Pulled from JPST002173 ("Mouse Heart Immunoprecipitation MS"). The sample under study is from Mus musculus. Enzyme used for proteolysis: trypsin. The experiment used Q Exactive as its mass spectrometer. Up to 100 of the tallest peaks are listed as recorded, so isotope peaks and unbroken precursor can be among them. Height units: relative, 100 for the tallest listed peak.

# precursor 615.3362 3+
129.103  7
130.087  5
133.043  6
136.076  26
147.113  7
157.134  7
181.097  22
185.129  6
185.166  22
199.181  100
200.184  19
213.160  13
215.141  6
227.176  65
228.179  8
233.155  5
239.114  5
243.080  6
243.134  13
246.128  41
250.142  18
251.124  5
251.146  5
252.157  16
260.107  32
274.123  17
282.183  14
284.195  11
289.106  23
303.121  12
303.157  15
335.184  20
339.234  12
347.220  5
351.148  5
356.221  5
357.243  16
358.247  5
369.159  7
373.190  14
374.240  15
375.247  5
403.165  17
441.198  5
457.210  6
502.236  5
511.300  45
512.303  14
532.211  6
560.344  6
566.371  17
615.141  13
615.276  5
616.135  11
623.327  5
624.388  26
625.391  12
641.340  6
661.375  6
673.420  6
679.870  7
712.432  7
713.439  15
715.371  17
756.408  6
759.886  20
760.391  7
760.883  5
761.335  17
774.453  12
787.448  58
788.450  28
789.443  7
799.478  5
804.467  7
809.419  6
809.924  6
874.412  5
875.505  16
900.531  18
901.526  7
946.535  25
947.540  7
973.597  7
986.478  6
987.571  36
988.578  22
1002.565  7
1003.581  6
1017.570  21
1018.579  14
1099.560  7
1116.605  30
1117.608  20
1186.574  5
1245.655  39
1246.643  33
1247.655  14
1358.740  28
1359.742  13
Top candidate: LLVC[Carbamidomethyl]LEESIYIHNIK
Match probability: 0.99
Other candidates: none close
Chemical formula: C84H138N20O24S; Precursor error: -2.5 ppm; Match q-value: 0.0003; From protein: WD repeat domain phosphoinositide-interacting protein 1 (Wipi1, Q8R3E3); Neutral mass: 1842.987 Da
Peak labels: 129.103 = y1-H2O+; 130.087 = y1-NH3+; 133.043 = imm. C(cam); 136.076 = imm. Y; 147.113 = y1+; 185.166 = internal-LV-CO; 199.181 = a2+; 200.184 = a2+ isotope; 213.160 = internal-LV; 215.141 = internal-LE-CO; 227.176 = b2+; 228.179 = b2+ isotope; 243.134 = internal-LE; 246.128 = internal-C[Carbamidomethyl]L-CO; 251.146 = internal-IH; 260.107 = internal-VC[Carbamidomethyl]; 274.123 = internal-C[Carbamidomethyl]L; 373.190 = internal-LVC[Carbamidomethyl]; 374.240 = y3+; 375.247 = y3+ isotope; 403.165 = internal-C[Carbamidomethyl]LE; 502.236 = internal-VC[Carbamidomethyl]LE; 511.300 = y4+; 512.303 = y4+ isotope; 532.211 = internal-C[Carbamidomethyl]LEE; 623.327 = y10++; 624.388 = y5+; 625.391 = y5+ isotope; 679.870 = y11++; 759.886 = y12++; 760.391 = y12++ isotope; 760.883 = y12++ 2nd isotope; 787.448 = y6+; 788.450 = y6+ isotope; 789.443 = y6+ 2nd isotope; 809.419 = y13++; 809.924 = y13++ isotope; 900.531 = y7+; 901.526 = y7+ isotope; 987.571 = y8+; 988.578 = y8+ isotope; 1116.605 = y9+; 1117.608 = y9+ isotope; 1245.655 = y10+; 1246.643 = y10+ isotope; 1247.655 = y10+ 2nd isotope; 1358.740 = y11+; 1359.742 = y11+ isotope